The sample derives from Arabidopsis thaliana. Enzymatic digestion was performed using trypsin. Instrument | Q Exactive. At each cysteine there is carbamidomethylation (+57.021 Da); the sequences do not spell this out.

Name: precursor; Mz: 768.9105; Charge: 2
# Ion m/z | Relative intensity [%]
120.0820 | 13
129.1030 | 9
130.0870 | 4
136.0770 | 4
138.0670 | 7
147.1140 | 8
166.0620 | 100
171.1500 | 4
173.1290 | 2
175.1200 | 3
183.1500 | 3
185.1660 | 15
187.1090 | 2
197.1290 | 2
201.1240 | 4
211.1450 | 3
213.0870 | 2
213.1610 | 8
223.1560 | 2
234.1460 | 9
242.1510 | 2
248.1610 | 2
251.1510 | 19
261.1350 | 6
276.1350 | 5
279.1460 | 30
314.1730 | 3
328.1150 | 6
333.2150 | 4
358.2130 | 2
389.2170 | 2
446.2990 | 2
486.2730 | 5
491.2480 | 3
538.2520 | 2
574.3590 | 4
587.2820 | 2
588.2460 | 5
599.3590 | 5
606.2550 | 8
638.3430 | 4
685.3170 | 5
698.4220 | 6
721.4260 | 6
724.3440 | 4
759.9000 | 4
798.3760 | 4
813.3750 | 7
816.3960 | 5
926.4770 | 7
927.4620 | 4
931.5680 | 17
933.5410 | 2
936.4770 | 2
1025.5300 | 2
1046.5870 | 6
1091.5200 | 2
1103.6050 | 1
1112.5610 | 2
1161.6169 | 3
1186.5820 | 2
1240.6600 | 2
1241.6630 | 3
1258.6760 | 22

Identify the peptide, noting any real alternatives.
(fo)-HLPDDPLFQLVSK
Estimated probability: 0.90

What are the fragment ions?
166.0620,b1
279.1460,b2
1258.6760,y11
251.1510,a2
931.5680,y8
185.1660,internal LV-CO
120.0820,Imm-F
129.1030,y1-H2O
234.1460,y2
606.2550,b5
213.1610,internal LV
147.1140,y1
138.0670,a1
328.1150,internal PDD
1046.5870,y9
261.1350,b2-H2O
721.4260,y6
816.3960,b7
486.2730,internal PLFQ
599.3590,internal PLFQL
276.1350,internal FQ
588.2460,b5-H2O
759.9000,precursor-H2O 2+
333.2150,y3
130.0870,y1-NH3
574.3590,y5
798.3760,b7-H2O
211.1450,internal LP
1161.6169,y10
183.1500,internal LP-CO
538.2520,internal PDDPL
1091.5200,b9
242.1510,internal QL
213.0870,internal PD
358.2130,internal PLF
446.2990,y4
1240.6600,y11-H2O
187.1090,internal VS

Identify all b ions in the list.
b1, b2, b5, b7 and b9.

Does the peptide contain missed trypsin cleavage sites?
It has none.